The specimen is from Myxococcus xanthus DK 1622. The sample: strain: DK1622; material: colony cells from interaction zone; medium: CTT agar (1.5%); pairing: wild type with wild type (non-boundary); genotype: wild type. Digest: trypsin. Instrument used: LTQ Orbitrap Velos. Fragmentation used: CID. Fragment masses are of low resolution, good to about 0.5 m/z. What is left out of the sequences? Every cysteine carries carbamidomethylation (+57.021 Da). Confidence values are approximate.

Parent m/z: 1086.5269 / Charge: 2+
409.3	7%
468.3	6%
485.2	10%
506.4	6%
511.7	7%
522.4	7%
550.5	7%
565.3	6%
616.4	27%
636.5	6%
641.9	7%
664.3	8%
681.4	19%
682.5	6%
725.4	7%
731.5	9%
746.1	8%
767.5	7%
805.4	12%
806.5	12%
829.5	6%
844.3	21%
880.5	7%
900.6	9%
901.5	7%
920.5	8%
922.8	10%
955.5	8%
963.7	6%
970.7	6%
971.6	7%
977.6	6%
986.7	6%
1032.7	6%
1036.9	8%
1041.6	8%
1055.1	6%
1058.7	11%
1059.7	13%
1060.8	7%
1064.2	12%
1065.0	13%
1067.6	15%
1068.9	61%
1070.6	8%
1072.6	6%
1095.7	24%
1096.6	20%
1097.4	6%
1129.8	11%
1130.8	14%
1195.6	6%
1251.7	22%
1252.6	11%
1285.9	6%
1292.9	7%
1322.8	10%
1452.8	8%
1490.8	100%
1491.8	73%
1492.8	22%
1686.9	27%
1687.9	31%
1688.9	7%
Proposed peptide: NAADLPVPAAGVPCISNDSFR picked at isotope +1 (likely, 80%) or NAADLPVPAAGVPCISN[+0.9840]DSFR (unlikely, 10%)
Taxon: Myxococcus xanthus
Measured neutral mass: 2171.039 Da (M+1 peak)
Peak identities under the best match:
409.3	7% = y3
468.3	6% = b5-NH3
485.2	10% = b5
506.4	6% = y4-H2O
511.7	7% = ?
522.4	7% = ?
550.5	7% = ?
565.3	6% = b6-NH3
616.4	27% = ?
636.5	6% = ?
641.9	7% = ?
664.3	8% = b7-NH3
681.4	19% = b7
682.5	6% = b7 isotope
725.4	7% = y6
731.5	9% = ?
746.1	8% = y14++
767.5	7% = ?
805.4	12% = ?
806.5	12% = ?
829.5	6% = ?
844.3	21% = y16++
880.5	7% = ?
900.6	9% = y17++
901.5	7% = ?
920.5	8% = b10
922.8	10% = ?
955.5	8% = ?
963.7	6% = ?
970.7	6% = ?
971.6	7% = ?
977.6	6% = b11
986.7	6% = ?
1032.7	6% = ?
1036.9	8% = ?
1041.6	8% = ?
1055.1	6% = ?
1058.7	11% = b12-H2O
1059.7	13% = b12-NH3
1060.8	7% = b12-NH3 isotope
1064.2	12% = ?
1065.0	13% = ?
1067.6	15% = ?
1068.9	61% = ?
1070.6	8% = ?
1072.6	6% = ?
1095.7	24% = y9
1096.6	20% = y9 isotope
1097.4	6% = ?
1129.8	11% = ?
1130.8	14% = ?
1195.6	6% = ?
1251.7	22% = y11
1252.6	11% = y11 isotope
1285.9	6% = ?
1292.9	7% = ?
1322.8	10% = y12
1452.8	8% = ?
1490.8	100% = y14
1491.8	73% = y14 isotope
1492.8	22% = ?
1686.9	27% = y16
1687.9	31% = y16 isotope
1688.9	7% = ?